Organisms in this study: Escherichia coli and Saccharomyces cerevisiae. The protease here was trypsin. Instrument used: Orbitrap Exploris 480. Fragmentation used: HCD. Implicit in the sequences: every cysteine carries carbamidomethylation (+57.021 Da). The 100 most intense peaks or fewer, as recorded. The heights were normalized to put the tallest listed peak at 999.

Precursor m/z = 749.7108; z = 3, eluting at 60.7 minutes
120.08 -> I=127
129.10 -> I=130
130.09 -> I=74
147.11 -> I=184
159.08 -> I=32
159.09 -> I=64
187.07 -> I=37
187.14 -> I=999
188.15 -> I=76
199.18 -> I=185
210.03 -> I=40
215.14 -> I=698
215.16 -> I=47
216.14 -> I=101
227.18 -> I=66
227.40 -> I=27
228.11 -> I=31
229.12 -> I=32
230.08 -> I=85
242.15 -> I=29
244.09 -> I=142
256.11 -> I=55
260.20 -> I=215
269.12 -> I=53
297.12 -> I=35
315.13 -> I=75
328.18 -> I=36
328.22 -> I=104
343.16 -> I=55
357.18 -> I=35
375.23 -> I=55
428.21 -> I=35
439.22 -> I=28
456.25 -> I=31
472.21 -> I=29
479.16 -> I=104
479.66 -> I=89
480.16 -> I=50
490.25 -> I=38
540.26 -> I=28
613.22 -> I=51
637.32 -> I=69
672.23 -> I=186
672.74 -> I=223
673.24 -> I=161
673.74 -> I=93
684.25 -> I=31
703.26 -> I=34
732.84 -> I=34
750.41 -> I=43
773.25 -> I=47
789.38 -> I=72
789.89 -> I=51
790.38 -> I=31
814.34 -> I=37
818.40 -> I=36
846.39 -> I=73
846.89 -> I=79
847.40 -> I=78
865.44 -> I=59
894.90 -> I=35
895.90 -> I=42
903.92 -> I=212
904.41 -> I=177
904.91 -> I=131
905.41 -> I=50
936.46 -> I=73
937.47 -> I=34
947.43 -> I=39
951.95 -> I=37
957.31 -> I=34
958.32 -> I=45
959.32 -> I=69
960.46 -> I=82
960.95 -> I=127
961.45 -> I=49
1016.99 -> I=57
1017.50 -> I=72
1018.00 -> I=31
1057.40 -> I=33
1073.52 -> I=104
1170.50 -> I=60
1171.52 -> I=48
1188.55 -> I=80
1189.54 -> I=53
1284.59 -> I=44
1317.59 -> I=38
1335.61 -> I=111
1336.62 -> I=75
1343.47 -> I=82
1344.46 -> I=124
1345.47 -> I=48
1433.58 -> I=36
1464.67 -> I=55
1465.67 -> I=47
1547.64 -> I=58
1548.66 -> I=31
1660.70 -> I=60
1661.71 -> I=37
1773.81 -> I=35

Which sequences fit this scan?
{"TLILN(+0.98)NLEFDHADIFDDLK": "good", "TLILNN(+0.98)LEFDHADIFDDLK": "speculative"}

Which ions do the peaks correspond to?
imm F: 120.08
y1-H2O: 129.10
y1-NH3: 130.09
y1: 147.11
int AD-CO: 159.08
int AD: 187.07
a2: 187.14
a2 isotope: 188.15
int LI-CO: 199.18
b2: 215.14
b2 isotope: 216.14
int LI: 227.18
int LN(+0.98): 229.12
int N(+0.98)N: 230.08
y2: 260.20
b3: 328.22
int LN(+0.98)N: 343.16
int NLE: 357.18
y3: 375.23
int ILN(+0.98)N: 456.25
int N(+0.98)NLE: 472.21
y4: 490.25
y5: 637.32
y12 2+: 732.84
y13 2+: 789.38
y14 2+: 846.39
y14 2+ isotope: 846.89
y14 2+ 2nd isotope: 847.40
y7: 865.44
y15-H2O 2+: 894.90
y15 2+: 903.92
y8: 936.46
y8 isotope: 937.47
y16-NH3 2+: 951.95
y16 2+: 960.46
y17 2+: 1016.99
y17 2+ isotope: 1017.50
y17 2+ 2nd isotope: 1018.00
y9: 1073.52
y10-NH3: 1171.52
y10: 1188.55
y11-H2O: 1317.59
y11: 1335.61
y11 isotope: 1336.62
y12: 1464.67
y12 isotope: 1465.67

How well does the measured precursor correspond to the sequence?
0.0 ppm, based on a calculated m/z of 749.7108.

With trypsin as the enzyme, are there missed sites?
None were missed.

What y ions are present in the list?
y1, y2, y3, y4, y5, y7, y8, y9, y10, y11, y12, y13, y14, y15, y16 and y17.